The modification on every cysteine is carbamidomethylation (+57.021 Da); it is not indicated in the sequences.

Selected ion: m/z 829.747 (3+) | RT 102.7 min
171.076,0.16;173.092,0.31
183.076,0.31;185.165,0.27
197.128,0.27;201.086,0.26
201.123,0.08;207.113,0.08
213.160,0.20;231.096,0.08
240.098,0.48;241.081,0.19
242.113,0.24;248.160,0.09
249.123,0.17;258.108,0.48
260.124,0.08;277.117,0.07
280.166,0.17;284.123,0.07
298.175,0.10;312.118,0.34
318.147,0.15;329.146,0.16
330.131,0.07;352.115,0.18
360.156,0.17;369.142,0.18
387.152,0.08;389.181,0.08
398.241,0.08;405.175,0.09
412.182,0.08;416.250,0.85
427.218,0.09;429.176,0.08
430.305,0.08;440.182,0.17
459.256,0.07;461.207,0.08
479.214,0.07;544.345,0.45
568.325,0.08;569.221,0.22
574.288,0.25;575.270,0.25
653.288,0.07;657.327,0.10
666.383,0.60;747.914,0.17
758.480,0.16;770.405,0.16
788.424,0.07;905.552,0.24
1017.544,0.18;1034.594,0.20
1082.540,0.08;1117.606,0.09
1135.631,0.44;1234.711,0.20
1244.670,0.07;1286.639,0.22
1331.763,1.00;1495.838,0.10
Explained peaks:
m/z 248.160: y2 +TK
m/z 416.250: y4 +PA
m/z 544.345: y5 +K
m/z 758.480: y7 +TI
m/z 905.552: y8 +F
m/z 1034.594: y9 +E
m/z 1135.631: y10 +T
m/z 568.325: y10++
m/z 1234.711: y11 +V
m/z 1331.763: y12 +P
m/z 666.383: y12++
m/z 747.914: y13++ +Y
m/z 201.086: b2 +EA
m/z 330.131: b3 +E
m/z 398.241: y4-H2O
m/z 1017.544: y9-NH3
m/z 1117.606: y10-H2O
m/z 183.076: b2-H2O
m/z 312.118: b3-H2O
m/z 440.182: b4-H2O
m/z 569.221: b5-H2O
m/z 173.092: a2
m/z 197.128: int(PV)
m/z 201.123: int(VT)
m/z 231.096: int(TE)
m/z 240.098: int(EQ-H2O)
m/z 242.113: int(TSA-H2O)
m/z 249.123: int(FT)
m/z 258.108: int(EQ)
m/z 260.124: int(TSA)
m/z 277.117: int(EF)
m/z 280.166: int(PVT-H2O)
m/z 298.175: int(PVT)
m/z 329.146: int(AEQ)
m/z 369.142: int(EQE-H2O)
m/z 387.152: int(EQE)
m/z 405.175: int(QEF)
m/z 427.218: int(PVTE)
m/z 479.214: int(TEFT)
m/z 574.288: int(PVTEF)
Proposed peptide: EAEQEFTSAYPVTEFTIKPATK - very strong, 99%
Molecular formula: C113H171N25O38
Explained intensity: 76%
Bond coverage: 12 of 21
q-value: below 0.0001
Species: Glycine max
Order not fixed by the main ion series: E1-A2, Q4-A9, T16-I17, P19-A20, T21-K22

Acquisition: The specimen is from Glycine max. Recorded for this sample: material: leaf; setting: growth chamber, vermiculite; time: 28 days after planting. enzyme=trypsin. The peptides were measured on Q Exactive HF.